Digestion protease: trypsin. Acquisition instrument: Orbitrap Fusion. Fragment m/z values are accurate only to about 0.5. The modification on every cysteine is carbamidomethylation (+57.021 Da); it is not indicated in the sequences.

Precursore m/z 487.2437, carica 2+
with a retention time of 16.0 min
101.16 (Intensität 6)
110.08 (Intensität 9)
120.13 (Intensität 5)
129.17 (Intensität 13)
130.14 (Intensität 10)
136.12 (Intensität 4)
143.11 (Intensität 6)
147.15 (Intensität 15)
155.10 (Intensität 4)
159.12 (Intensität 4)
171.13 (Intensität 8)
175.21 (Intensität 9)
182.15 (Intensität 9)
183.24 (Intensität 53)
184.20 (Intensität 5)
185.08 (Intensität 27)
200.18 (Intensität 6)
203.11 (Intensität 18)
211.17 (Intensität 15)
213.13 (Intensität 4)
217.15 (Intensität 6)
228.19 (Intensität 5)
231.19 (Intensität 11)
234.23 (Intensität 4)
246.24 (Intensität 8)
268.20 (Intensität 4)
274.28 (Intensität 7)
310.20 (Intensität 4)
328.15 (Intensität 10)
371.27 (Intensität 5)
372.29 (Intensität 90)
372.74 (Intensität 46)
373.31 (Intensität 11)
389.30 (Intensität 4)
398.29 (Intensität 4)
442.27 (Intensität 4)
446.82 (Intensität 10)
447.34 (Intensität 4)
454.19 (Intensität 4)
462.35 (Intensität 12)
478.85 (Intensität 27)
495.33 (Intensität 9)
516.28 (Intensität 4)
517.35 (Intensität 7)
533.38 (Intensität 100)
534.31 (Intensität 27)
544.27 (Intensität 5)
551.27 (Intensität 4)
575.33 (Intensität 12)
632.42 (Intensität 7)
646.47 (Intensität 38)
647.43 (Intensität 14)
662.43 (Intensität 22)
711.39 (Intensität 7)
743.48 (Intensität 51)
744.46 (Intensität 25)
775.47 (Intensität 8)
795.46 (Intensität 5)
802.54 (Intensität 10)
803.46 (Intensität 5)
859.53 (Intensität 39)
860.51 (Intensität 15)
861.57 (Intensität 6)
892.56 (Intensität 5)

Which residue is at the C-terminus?
It is arginine (R).

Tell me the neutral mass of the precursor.
Multiplying (m/z − 1.00728) by 2 gives a neutral mass of 972.473 Da.

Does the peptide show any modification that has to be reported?
Modifications to report: none.

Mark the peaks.
175.21 y1+ +R | 274.28 y2+ +V | 373.31 y3+ +V | 533.38 y4+ +C | 646.47 y5+ +I | 743.48 y6+ +P | 372.29 y6++ | 231.19 b2+ +DD | 328.15 b3+ +P | 516.28 y4-NH3+ | 213.13 b2-H2O+ | 310.20 b3-H2O+ | 203.11 a2+ | 534.31 y4+ 13C | 647.43 y5+ 13C | 744.46 y6+ 13C

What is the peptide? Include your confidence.
DDPICVVR (confidence 0.99)

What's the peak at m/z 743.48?
The peak at m/z 743.48 is the ion y6+, which here means the last 6 residues (PICVVR), charge 1+.